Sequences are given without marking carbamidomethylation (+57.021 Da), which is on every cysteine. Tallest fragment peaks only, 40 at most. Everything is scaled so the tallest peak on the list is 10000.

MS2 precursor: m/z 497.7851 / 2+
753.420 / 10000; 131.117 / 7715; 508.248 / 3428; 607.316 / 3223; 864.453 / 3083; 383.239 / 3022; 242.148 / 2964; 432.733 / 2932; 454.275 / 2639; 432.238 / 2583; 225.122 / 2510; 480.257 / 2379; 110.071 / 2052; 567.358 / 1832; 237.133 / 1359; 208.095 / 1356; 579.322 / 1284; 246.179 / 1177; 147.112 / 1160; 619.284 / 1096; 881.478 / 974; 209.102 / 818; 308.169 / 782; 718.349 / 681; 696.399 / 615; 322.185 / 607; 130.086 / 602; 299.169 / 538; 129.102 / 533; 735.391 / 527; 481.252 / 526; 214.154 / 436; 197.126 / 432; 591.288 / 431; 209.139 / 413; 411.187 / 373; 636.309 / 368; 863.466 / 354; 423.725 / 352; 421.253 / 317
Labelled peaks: 147.112 -> y1 +K; 246.179 -> y2 +V; 383.239 -> y3 +H; 454.275 -> y4 +A; 567.358 -> y5 +I; 696.399 -> y6 +E; 753.420 -> y7 +G; 881.478 -> y8 +Q; 242.148 -> b2 +LQ; 299.169 -> b3 +G; 129.102 -> y1-H2O; 130.086 -> y1-NH3; 863.466 -> y8-H2O; 864.453 -> y8-NH3; 432.238 -> y8-H2O^2; 432.733 -> y8-NH3^2; 225.122 -> b2-NH3; 411.187 -> b4-NH3; 214.154 -> a2; 209.102 -> int. AH; 209.139 -> int. HV-CO; 237.133 -> int. HV; 308.169 -> int. AHV; 322.185 -> int. IAH; 421.253 -> int. IAHV; 110.071 -> H immonium
Candidate: LQGEIAHVK (99%)
Molecular formula: C44H75N13O13 | Calculated monoisotopic mass: 993.5607 Da | Error: -5.1 ppm | Bond coverage: 8 of 8 | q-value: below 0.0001 | Order not shown by the fragments: none

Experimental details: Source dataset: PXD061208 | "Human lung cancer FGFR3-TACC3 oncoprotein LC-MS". The origin of the sample is Homo sapiens. Recorded for this sample: strain: A549; material: cell lysate immunoprecipitate; extract: anti-FLAG immunoprecipitation. Cleavage enzyme: trypsin. Mass spectrometer: Orbitrap Exploris 480. Fragmentation method: HCD.